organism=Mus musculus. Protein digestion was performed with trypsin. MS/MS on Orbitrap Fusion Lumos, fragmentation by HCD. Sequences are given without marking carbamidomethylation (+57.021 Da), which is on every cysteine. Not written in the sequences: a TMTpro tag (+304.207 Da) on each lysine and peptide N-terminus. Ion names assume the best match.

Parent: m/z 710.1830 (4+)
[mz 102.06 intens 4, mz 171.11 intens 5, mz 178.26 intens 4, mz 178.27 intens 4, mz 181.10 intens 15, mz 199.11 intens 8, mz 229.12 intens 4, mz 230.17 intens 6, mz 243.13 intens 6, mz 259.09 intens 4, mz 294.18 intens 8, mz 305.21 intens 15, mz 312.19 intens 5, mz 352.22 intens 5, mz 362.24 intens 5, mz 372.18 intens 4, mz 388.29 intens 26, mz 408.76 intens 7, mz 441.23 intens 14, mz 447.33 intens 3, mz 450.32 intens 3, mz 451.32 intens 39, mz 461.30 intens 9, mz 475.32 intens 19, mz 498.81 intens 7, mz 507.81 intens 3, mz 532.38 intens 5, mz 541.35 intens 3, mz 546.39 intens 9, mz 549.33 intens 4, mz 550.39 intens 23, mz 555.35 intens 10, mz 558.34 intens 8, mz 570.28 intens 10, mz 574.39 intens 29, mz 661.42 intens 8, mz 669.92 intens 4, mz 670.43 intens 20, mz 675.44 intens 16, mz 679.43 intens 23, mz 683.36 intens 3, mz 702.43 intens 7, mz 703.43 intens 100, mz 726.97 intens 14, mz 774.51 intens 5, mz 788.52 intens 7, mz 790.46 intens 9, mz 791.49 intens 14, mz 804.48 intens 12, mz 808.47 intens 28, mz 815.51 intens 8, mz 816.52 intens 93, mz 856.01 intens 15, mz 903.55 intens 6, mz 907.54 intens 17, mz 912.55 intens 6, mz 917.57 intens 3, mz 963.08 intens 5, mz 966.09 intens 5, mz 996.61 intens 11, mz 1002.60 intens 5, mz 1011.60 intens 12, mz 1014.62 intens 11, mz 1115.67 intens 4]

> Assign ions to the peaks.
451.32 is y1+, 550.39 is y2+, 679.43 is y3+, 808.47 is y4+, 907.54 is y5+, 670.43 is y6++, 726.97 is y7++, 791.49 is y8++, 856.01 is y9++, 912.55 is y10++, 963.08 is y11++, 1011.60 is y12++, 362.24 is b1+, 475.32 is b2+, 574.39 is b3+, 703.43 is b4+, 816.52 is b5+, 1014.62 is b7+, 966.09 is b12++, 532.38 is y2-H2O+, 661.42 is y3-H2O+, 790.46 is y4-H2O+, 903.55 is y10-H2O++, 1002.60 is y12-H2O++, 996.61 is b7-H2O+, 447.33 is a2+, 546.39 is a3+, 675.44 is a4+, 788.52 is a5+, 171.11 is PT-CO internal, 181.10 is PT-H2O internal, 199.11 is PT internal, 229.12 is VE internal, 243.13 is EL internal, 259.09 is EE internal, 294.18 is LPT-H2O internal, 312.19 is LPT internal, 372.18 is LEE internal, 441.23 is ELPT internal, 570.28 is PTLEE internal, 683.36 is PTLEEL internal, 774.51 is ELKV internal, 804.48 is EELK internal, 102.06 is imm(E), 305.21 is intact tag

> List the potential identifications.
GIVELPTLEELKVEEVK (confidence 99%)

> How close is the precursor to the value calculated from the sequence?
With a calculated m/z of 710.1819, the error comes to +1.6 ppm.